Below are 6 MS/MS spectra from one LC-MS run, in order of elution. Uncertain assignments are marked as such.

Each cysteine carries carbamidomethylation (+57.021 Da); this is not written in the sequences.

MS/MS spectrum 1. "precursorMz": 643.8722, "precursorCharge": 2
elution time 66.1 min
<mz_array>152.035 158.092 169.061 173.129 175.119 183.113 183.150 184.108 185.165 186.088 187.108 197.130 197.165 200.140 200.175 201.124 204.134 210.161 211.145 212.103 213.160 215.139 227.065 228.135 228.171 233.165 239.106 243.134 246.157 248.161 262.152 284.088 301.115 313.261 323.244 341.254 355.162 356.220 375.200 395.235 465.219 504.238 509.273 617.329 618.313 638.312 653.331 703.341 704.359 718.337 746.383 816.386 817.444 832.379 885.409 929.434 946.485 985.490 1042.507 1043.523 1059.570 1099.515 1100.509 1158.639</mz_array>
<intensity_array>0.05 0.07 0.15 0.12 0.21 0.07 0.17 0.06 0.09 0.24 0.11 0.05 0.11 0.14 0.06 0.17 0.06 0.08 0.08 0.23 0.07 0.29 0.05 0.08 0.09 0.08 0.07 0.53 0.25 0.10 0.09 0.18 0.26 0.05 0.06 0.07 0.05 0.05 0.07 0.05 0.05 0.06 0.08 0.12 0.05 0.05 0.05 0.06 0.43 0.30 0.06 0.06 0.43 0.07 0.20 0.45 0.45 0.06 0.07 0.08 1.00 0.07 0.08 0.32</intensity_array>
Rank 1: KVLELSLEEAR
Chance of being right: 0.99
What each peak is: 158.09 (y1-17), 173.13 (internal LS-28), 175.12 (y1), 183.11 (internal LS-18), 185.17 (internal VL-28), 200.18 (a2), 201.12 (internal LS), 210.16 (b2-18), 211.15 (b2-17), 213.16 (internal VL), 215.14 (internal LE-28), 228.17 (b2), 243.13 (internal LE), 246.16 (y2), 313.26 (a3), 323.24 (b3-18), 341.25 (b3), 356.22 (internal LEL), 375.20 (y3), 504.24 (y4), 617.33 (y5), 704.36 (y6), 817.44 (y7), 946.49 (y8), 1059.57 (y9), 1158.64 (y10)

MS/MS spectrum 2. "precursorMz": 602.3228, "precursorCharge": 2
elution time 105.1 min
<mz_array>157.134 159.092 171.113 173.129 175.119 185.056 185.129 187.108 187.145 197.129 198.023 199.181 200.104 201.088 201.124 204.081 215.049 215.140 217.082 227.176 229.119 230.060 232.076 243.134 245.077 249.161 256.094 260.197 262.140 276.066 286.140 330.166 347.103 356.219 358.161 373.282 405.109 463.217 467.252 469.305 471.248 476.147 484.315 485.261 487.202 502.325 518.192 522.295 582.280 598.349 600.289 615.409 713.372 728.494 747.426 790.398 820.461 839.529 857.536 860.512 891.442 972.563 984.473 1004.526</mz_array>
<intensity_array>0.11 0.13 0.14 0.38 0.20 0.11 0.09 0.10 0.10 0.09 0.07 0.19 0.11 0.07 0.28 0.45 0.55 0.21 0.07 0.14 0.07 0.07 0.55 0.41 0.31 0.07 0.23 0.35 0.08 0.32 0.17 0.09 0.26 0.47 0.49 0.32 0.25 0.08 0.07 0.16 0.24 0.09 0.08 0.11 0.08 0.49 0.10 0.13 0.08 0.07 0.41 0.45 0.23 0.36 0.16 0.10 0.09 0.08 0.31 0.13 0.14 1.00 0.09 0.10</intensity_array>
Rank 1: ACDELIELIK
Chance of being right: 0.99
What each peak is: 204.08 (a2), 232.08 (b2), 260.20 (y2), 347.10 (b3), 356.22 (internal ELI), 358.16 (internal DEL), 373.28 (y3), 405.11 (internal CDE), 469.31 (internal LIEL), 471.25 (internal DELI), 476.15 (b4), 484.32 (y4-18), 485.26 (internal ELIE), 502.33 (y4), 518.19 (internal CDEL), 615.41 (y5), 728.49 (y6), 839.53 (y7-18), 857.54 (y7), 972.56 (y8)

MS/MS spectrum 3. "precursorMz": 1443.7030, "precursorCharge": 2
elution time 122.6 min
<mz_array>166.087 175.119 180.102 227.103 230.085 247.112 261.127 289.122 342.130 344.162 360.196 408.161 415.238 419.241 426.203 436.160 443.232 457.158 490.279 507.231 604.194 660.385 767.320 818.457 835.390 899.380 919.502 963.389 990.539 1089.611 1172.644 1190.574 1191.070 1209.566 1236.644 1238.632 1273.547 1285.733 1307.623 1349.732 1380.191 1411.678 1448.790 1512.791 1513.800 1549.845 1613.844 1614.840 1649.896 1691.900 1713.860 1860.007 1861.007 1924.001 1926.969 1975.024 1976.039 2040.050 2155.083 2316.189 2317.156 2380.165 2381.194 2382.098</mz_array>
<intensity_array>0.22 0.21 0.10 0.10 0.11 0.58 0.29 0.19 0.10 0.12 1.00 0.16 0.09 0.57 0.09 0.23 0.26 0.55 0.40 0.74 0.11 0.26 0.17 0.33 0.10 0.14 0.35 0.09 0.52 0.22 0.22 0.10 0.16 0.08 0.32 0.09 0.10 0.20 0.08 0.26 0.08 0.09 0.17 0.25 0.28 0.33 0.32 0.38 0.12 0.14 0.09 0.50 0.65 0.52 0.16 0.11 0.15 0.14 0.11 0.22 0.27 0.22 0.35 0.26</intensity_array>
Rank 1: VMLMPEDDPNMTYIM[Oxidation]VATGTGIAPFR
Chance of being right: 0.90
What each peak is: 175.12 (y1), 342.13 (internal PED), 360.20 (internal IM[Oxidation]V), 419.24 (y3), 457.16 (internal PEDD), 490.28 (y4), 660.39 (y6), 818.46 (y8), 919.50 (y9), 990.54 (y10), 1089.61 (y11), 1172.64 (y12-64), 1236.64 (y12), 1285.73 (y13-64), 1349.73 (y13), 1411.68 (precursor-64(2+)), 1448.79 (y14-64), 1512.79 (y14), 1513.80 (y14 isotope), 1549.85 (y15-64), 1613.84 (y15), 1614.84 (y15 isotope)

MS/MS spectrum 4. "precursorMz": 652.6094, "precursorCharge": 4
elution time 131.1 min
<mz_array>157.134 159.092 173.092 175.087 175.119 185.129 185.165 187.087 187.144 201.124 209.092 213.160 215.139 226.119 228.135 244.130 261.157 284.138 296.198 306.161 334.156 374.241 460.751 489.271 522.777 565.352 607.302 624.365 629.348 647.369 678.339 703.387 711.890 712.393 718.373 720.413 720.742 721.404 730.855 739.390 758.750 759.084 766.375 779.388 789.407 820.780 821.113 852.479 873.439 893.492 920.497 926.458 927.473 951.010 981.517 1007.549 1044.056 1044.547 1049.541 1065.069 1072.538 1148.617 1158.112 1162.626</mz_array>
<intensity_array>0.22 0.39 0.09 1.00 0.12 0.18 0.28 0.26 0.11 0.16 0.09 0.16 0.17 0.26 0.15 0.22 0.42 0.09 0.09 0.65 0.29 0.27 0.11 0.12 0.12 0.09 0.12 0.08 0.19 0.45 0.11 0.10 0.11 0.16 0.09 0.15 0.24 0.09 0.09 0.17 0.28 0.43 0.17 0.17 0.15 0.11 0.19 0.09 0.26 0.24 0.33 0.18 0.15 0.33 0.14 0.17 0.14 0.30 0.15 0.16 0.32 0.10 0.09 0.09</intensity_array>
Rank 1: FWDLRAPWIEPLRGPNGLDLNK
Chance of being right: 0.99
What each peak is: 159.09 (W immonium), 244.13 (y2-17), 261.16 (y2), 306.16 (a2), 334.16 (b2), 374.24 (y3), 489.27 (y4), 647.37 (y12(2+)), 703.39 (y13-17(2+)), 711.89 (y13(2+)), 712.39 (y13(2+) isotope), 718.37 (b5), 720.41 (y19(3+)), 720.74 (y19(3+) isotope), 758.75 (y20(3+)), 759.08 (y20(3+) isotope), 789.41 (b6), 820.78 (y21(3+)), 821.11 (b21(3+)), 852.48 (y15-18(2+)), 1044.55 (a8), 1072.54 (b8)

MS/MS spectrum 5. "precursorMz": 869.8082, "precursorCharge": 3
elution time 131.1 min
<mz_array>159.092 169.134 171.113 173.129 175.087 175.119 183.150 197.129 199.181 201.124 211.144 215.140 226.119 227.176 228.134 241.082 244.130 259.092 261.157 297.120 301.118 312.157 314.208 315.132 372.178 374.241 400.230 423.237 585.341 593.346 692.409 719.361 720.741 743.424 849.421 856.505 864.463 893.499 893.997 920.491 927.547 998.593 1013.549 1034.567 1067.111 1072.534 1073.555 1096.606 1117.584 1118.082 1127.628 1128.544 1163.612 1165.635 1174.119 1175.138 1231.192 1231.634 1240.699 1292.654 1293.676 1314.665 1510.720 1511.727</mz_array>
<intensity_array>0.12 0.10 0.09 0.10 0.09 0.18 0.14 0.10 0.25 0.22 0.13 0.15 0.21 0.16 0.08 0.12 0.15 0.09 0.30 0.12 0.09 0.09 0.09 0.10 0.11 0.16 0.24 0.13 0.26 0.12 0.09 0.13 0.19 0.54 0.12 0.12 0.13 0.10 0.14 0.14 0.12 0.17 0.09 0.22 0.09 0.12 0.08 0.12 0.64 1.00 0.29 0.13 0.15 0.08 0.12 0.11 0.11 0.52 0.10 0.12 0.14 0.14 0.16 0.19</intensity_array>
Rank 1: FWDLRAPWIEPLRGPNGLDLNK
Chance of being right: 0.60
Next best: another sequence or form (confidence 0.40)
What each peak is: 159.09 (W immonium), 244.13 (y2-17), 261.16 (y2), 374.24 (y3), 1072.53 (b8), 1117.58 (b19(2+)), 1118.08 (b19(2+) isotope), 1174.12 (b20(2+)), 1314.67 (b10)

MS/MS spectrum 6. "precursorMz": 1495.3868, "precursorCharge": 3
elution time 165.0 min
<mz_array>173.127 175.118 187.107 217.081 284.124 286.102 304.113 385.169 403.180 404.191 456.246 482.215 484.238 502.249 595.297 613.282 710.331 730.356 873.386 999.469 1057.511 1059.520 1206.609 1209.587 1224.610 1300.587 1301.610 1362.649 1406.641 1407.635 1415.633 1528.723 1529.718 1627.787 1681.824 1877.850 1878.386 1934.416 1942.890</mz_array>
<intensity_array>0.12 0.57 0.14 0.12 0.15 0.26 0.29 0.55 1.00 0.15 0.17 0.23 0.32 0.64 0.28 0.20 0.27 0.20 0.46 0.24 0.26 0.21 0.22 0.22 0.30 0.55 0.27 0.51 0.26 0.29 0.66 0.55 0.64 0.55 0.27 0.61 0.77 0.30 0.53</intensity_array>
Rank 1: VSDTVVEPYNATLSVHQLVENADEVM[Oxidation]VIDNEALYDICFR
Chance of being right: 0.90
What each peak is: 175.12 (y1), 187.11 (b2), 217.08 (internal DT), 284.12 (b3-18), 286.10 (internal SDT-18), 304.11 (internal SDT), 385.17 (b4-18), 403.18 (b4), 456.25 (internal LVEN), 482.22 (y3), 484.24 (b5-18), 502.25 (b5), 595.30 (y4), 710.33 (y5), 730.36 (b7), 873.39 (y6), 1057.51 (y8), 1300.59 (y10), 1415.63 (y11), 1528.72 (y12), 1529.72 (y12 isotope), 1627.79 (y13), 1681.82 (y29-18(2+))

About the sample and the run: Proteolysis was carried out with trypsin. Spectra from Q Exactive.